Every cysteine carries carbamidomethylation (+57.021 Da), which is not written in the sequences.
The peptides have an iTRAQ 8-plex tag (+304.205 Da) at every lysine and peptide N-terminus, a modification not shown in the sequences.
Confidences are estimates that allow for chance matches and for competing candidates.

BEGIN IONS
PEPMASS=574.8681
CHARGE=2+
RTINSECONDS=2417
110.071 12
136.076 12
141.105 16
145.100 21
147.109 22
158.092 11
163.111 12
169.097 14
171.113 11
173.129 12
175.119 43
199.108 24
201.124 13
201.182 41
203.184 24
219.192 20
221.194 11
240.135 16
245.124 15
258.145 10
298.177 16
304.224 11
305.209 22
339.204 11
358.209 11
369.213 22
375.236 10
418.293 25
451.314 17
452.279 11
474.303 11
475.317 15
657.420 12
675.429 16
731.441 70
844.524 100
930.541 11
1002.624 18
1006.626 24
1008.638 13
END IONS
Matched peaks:
y1: 175.119
y3: 375.236
y4: 474.303
y7: 731.441
b1: 418.293
b2: 475.317
b4: 675.429
y1-NH3: 158.092
y2-NH3: 245.124
y3-NH3: 358.209
b4-H2O: 657.420
int(GVT-H2O): 240.135
int(GVT): 258.145
ID: IGVTVLSR (tentative, 50%); or LGVTVLSR (tentative, 50%)

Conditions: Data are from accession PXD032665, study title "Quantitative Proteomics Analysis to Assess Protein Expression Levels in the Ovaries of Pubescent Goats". The sample was taken from Capra hircus. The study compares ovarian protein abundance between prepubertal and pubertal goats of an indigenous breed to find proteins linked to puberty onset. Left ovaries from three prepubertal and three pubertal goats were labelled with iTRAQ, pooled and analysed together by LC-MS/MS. Recorded for this sample: strain: Anhui white goat; material: ovary; itraq mix: prepubertal and pubertal ovaries. Digestion: trypsin. The mass spectrometer used for acquisition was Q Exactive HF.